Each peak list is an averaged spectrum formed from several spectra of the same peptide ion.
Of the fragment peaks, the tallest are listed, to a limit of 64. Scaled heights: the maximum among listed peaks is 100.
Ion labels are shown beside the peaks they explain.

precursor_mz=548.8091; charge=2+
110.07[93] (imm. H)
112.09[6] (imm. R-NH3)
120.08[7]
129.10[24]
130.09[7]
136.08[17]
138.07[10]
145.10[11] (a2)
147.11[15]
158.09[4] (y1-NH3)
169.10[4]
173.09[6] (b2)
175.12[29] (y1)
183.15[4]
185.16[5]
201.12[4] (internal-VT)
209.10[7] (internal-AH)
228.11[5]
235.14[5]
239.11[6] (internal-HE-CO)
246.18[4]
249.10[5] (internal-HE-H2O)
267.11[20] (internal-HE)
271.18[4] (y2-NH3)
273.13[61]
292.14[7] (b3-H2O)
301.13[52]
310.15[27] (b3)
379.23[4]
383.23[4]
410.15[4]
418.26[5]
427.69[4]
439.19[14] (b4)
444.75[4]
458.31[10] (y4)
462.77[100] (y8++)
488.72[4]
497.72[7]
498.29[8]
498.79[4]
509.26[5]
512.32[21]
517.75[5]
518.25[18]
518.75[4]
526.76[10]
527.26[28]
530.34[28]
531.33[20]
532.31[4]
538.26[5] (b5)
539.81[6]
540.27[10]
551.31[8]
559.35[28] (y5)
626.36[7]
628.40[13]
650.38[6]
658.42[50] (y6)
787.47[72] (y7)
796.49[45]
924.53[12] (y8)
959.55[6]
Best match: TAHEVTGLIR (confident)
Modifications: none
Monoisotopic mass: 1095.6037 Da
Explained intensity: 50%
From protein: Anaerobic glycerol-3-phosphate dehydrogenase subunit A (glpA, P0A9C0)
Residues: 170-179

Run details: Sample origin: Escherichia coli. MS2 fragmentation method: HCD.